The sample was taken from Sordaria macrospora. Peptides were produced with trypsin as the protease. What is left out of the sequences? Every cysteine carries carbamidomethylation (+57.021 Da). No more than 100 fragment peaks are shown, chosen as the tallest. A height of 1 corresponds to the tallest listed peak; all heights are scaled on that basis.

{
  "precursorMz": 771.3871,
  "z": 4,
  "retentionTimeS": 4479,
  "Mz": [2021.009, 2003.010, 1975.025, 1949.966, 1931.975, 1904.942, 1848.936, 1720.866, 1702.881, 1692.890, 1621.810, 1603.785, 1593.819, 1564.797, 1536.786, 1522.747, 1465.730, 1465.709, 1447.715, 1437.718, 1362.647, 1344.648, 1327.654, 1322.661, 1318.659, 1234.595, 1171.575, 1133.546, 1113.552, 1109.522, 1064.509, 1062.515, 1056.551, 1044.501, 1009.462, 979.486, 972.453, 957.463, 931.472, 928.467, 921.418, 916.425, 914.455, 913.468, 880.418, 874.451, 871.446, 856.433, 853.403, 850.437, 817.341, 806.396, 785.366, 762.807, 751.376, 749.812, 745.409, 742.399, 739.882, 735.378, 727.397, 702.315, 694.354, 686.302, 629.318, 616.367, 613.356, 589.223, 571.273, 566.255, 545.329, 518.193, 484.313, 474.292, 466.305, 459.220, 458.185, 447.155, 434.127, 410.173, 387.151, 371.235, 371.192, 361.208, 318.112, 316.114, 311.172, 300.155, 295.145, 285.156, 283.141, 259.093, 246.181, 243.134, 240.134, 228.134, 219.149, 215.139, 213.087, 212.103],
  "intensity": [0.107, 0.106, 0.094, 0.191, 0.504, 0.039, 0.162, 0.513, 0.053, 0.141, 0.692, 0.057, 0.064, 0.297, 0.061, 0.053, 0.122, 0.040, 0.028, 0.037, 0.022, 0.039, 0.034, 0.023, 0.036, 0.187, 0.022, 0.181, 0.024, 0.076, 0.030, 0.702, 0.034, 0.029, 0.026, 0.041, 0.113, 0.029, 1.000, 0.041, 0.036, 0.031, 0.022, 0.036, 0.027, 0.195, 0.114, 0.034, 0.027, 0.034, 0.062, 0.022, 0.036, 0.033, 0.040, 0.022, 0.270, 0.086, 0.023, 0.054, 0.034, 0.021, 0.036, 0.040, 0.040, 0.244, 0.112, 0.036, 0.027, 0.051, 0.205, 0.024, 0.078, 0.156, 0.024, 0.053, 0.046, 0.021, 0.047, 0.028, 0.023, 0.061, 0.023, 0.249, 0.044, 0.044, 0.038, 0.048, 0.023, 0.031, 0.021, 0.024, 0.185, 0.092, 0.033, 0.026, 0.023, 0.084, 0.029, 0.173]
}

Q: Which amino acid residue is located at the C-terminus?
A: Lysine, K.

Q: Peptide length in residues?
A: A total of 28 residues.

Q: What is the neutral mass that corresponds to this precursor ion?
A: It comes to 3081.519 Da, via (m/z − 1.00728) × 4.

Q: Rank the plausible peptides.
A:
#1 IEKLEEEGKDFFVGVQTAMGEEAAIDVK: confident

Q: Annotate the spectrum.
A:
- 246.18: y2
- 361.21: y3
- 474.29: y4
- 545.33: y5
- 616.37: y6
- 745.41: y7
- 874.45: y8
- 931.47: y9
- 1062.52: y10
- 1133.55: y11
- 1234.60: y12
- 1362.65: y13
- 243.13: b2
- 484.31: b4
- 613.36: b5
- 742.40: b6
- 871.45: b7
- 928.47: b8
- 1056.55: b9
- 1171.58: b10
- 1318.66: b11
- 1465.73: b12
- 1564.80: b13
- 1621.81: b14
- 1720.87: b15
- 1848.94: b16
- 1949.97: b17
- 2021.01: b18
- 979.49: b27(3+)
- 727.40: y7-18
- 856.43: y8-18
- 913.47: y9-18
- 914.46: y9-17
- 1044.50: y10-18
- 1344.65: y13-18
- 466.31: b4-18
- 1447.72: b12-18
- 1603.79: b14-18
- 1702.88: b15-18
- 1931.98: b17-18
- 2003.01: b18-18
- 215.14: a2
- 1437.72: a12
- 1536.79: a13
- 1593.82: a14
- 1692.89: a15
- 228.13: int. VQ
- 259.09: int. EE
- 285.16: int. GVQ
- 295.15: int. FF
- 300.16: int. AID
- 316.11: int. EEG
- 318.11: int. MGE
- 371.19: int. AAID
- 387.15: int. GEEA
- 410.17: int. DFF
- 447.16: int. MGEE

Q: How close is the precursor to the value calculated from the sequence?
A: The calculated m/z is 771.3877, so the error is -0.8 ppm.

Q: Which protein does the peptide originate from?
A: Eukaryotic translation initiation factor 5A (SMACR_01714, A0A8S9A1U8), residues 130 to 157.